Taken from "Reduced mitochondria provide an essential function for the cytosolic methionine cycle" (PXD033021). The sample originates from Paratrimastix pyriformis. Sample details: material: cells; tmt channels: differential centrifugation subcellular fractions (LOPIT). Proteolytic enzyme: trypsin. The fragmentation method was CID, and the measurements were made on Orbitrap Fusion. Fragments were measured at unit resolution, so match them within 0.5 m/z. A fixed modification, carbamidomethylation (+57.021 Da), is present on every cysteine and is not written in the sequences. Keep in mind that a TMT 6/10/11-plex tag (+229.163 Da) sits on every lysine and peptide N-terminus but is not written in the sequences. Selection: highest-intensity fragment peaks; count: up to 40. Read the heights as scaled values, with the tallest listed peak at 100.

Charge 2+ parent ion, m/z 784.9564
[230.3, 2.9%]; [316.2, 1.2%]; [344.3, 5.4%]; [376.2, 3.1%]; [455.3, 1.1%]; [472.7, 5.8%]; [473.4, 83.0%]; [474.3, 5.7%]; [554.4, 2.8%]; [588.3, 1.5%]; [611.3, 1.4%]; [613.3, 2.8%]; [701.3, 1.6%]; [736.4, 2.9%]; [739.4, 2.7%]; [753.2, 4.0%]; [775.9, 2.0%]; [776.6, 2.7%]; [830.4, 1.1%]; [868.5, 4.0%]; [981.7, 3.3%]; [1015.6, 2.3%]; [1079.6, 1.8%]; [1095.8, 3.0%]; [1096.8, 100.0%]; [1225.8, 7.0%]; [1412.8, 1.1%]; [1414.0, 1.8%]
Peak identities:
m/z 376.2: y1 +K
m/z 473.4: y2 +P
m/z 588.3: y3 +D
m/z 1015.6: y7
m/z 1225.8: y9 +PL
m/z 613.3: y9^2
m/z 344.3: b1 +N
m/z 554.4: b3 +PL
m/z 611.3: b4 +G
m/z 739.4: b5 +Q
m/z 868.5: b6 +E
m/z 981.7: b7 +L
m/z 1096.8: b8 +D
m/z 455.3: y2-H2O
m/z 1079.6: b8-NH3
m/z 316.2: a1
m/z 775.9: p-H2O^2
m/z 474.3: y2 M+1
Potential peptides:
1. NPLGQELDPK, confident
Modified residues: only the fixed ones | Molecular formula: C64[13C]8H119N15[15N]2O21 | Precursor mass error: +0.4 ppm | Protein match: Mitotic spindle-associated MMXD complex subunit MIP18 (PAPYR_5718, A0ABQ8UKP4) | Position in protein: 17-26 | Observed mass: 1567.898 Da | Residues the ladder does not order: P2-L3